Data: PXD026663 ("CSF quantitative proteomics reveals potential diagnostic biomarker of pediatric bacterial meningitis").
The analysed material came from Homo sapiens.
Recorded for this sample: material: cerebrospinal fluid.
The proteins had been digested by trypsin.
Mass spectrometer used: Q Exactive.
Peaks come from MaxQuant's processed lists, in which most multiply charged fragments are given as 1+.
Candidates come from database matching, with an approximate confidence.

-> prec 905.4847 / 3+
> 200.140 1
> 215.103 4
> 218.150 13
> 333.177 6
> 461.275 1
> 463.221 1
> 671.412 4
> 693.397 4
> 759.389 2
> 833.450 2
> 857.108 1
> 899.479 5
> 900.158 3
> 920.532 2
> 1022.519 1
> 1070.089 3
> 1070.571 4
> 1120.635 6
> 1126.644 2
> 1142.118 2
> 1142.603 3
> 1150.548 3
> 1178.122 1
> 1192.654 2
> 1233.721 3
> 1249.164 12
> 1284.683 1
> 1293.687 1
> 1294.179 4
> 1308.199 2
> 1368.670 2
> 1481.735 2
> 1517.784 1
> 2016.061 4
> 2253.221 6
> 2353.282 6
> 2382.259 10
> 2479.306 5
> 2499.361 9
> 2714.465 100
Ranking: no peptide assigned
Precursor neutral mass: 2713.432 Da